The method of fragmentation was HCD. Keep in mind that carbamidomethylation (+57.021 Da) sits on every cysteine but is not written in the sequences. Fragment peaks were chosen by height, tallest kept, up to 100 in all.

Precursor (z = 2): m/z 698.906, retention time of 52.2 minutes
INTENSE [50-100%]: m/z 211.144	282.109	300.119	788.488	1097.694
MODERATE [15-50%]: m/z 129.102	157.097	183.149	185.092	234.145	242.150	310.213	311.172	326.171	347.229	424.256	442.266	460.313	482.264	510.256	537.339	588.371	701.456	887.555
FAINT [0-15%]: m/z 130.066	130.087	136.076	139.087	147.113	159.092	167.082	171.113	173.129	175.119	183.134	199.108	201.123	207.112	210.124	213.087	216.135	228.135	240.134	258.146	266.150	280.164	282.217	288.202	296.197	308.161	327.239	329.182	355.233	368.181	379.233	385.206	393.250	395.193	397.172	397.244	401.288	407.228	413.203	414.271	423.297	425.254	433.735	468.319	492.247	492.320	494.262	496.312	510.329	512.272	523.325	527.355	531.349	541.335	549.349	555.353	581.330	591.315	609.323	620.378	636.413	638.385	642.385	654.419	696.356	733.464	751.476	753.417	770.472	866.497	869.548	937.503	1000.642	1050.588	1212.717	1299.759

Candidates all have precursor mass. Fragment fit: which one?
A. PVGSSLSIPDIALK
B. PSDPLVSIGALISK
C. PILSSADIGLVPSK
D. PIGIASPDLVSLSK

B; PSDPLVSIGALISK. b and y ions that find a matching peak: 2 for A, 22 for B, 4 for C and 6 for D.

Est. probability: 99%
Peak labels:
- y1-H2O, 129.102
- y1-NH3, 130.087
- y1, 147.113
- a2, 157.097
- b2-H2O, 167.082
- int(IG), 171.113
- int(SI-CO), 173.129
- int(PL-CO), 183.149
- b2, 185.092
- int(SI), 201.123
- int(PL), 211.144
- int(DP), 213.087
- y2-H2O, 216.135
- y2, 234.145
- int(SIG-H2O), 240.134
- int(IGA), 242.150
- int(SIG), 258.146
- b3-H2O, 282.109
- b3, 300.119
- int(PLV), 310.213
- int(DPL), 326.171
- int(SIGA), 329.182
- y3, 347.229
- int(IGAL), 355.233
- b4, 397.172
- int(PLVS), 397.244
- int(SDPL), 413.203
- y4, 460.313
- a5, 482.264
- b5-H2O, 492.247
- b5, 510.256
- int(PLVSI), 510.329
- y5, 531.349
- y11++, 549.349
- a6, 581.330
- y6, 588.371
- b6-H2O, 591.315
- b6, 609.323
- b7, 696.356
- y7, 701.456
- y8-H2O, 770.472
- y8, 788.488
- y9-H2O, 869.548
- y9, 887.555
- b10, 937.503
- y10, 1000.642
- b11, 1050.588
- y11, 1097.694
- y12, 1212.717
- y13, 1299.759